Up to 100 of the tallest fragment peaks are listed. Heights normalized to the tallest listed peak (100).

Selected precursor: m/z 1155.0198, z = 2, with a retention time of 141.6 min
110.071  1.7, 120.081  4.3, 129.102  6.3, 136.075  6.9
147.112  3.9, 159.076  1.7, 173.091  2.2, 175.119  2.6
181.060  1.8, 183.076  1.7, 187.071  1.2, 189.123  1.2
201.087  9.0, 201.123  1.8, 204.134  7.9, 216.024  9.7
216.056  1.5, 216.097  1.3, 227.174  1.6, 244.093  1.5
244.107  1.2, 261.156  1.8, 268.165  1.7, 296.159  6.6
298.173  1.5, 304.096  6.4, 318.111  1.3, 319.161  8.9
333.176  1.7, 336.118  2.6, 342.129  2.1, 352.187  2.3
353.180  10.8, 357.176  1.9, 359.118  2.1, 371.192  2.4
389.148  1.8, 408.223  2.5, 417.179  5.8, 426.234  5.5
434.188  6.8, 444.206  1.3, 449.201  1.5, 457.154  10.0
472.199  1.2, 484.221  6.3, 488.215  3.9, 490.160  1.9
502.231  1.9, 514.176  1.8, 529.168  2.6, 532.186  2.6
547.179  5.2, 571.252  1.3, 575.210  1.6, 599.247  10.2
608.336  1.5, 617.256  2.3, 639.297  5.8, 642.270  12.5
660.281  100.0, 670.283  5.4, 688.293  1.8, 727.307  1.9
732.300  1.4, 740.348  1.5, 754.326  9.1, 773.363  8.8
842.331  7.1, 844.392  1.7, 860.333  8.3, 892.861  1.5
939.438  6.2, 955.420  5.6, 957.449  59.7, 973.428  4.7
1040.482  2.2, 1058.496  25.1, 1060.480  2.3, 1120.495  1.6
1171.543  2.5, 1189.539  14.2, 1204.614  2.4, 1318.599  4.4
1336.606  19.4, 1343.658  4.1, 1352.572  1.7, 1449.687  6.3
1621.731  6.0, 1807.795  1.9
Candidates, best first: {"EALGMDAGDIFMTP(ox)ALPEDN(deam)GK": "very high"}
Mods: oxidation on P14 and deamidation on N20 | Calculated mass: 2308.0239 Da | Intensity explained: 81% | Bond coverage: 17 of 21 | Precursor neutral mass: 2308.025 Da | Residues the ladder does not order: E1-A2, L3-G4, G8-D9, P17-E18
Matched peaks:
660.281 → y6
957.449 → y9
1058.496 → y10
1336.606 → y12
1189.539 → y11
642.270 → y6-H2O
353.180 → b4-H2O
599.247 → b6-H2O
457.154 → PEDN(deam) internal
201.087 → b2
319.161 → y3
773.363 → y7
860.333 → b9
204.134 → y2
842.331 → b9-H2O
434.188 → y4
296.159 → b3-H2O
304.096 → GMD internal
129.102 → y1-H2O
484.221 → b5-H2O
1449.687 → y13
939.438 → y9-H2O
1621.731 → y15
639.297 → P(ox)ALPED internal
417.179 → LGMD internal
955.420 → b10-H2O
670.283 → b7-H2O
973.428 → b10
1318.599 → y12-H2O
120.081 → F immonium
147.112 → y1
371.192 → b4
617.256 → b6
1040.482 → y10-H2O
173.091 → a2
342.129 → PED internal
359.118 → DAGD internal
727.307 → b8-H2O
1807.795 → y17
357.176 → AGDI internal
502.231 → b5
514.176 → PEDN(deam)G internal
688.293 → b7
183.076 → b2-H2O
1352.572 → b13
159.076 → DA-CO internal
844.392 → y8
1120.495 → b11
244.093 → DAG internal
298.173 → P(ox)AL internal
318.111 → MDA internal
187.071 → DA internal

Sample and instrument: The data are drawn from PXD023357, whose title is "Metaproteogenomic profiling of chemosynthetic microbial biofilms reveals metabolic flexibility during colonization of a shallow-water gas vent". Experimental condition: organism: microbial mat metagenome (Epsilon- and Gammaproteobacteria); material: filamentous microbial biofilm; setting: shallow-water marine gas vent, about 3 m depth; extract: total protein, Laemmli buffer and urea, in-gel trypsin digest; method: label-free nanoLC-MS/MS, C18, Q Exactive HF, data-dependent acquisition. Enzyme: trypsin.